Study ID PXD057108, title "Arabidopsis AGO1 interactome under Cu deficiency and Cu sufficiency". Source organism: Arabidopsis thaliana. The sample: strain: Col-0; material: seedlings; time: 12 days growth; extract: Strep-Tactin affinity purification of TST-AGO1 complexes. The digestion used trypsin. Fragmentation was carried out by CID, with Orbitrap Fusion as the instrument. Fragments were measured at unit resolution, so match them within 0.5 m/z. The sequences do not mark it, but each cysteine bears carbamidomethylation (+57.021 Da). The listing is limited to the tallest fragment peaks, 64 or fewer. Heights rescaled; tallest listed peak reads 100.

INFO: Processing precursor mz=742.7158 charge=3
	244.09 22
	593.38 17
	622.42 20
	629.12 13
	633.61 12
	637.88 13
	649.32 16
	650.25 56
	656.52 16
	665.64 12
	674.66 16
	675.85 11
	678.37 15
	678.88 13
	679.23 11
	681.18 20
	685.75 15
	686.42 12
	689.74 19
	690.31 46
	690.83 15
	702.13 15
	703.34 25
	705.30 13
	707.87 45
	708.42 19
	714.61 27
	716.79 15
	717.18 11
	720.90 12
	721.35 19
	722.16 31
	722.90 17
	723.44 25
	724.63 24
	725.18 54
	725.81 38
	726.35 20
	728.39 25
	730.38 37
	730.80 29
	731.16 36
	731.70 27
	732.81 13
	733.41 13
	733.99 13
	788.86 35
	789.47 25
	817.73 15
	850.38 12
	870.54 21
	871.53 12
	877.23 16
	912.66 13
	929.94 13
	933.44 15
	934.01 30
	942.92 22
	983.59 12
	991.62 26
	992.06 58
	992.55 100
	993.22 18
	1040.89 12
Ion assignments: 244.09 (y2 +PK); 593.38 (y5 +SYV); 650.25 (y6 +G); 721.35 (b6); 850.38 (b7 +E); 633.61 (b12²⁺); 690.31 (b13²⁺ +I); 788.86 (b15²⁺ +VV); 992.06 (b19²⁺); 1040.89 (b20²⁺ +P); 703.34 (b6-H2O); 730.38 (b14-H2O²⁺); 817.73 (y16²⁺ or b16²⁺)
Assignment: DFESNKESSGALIVVGSYVPK [secure]
Precursor mass error: +1.8 ppm | Share of listed intensity explained: 25% | Bonds covered: 8 of 20 | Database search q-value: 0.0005 | Order taken from the database: D1-K6, S8-L12, S17-V19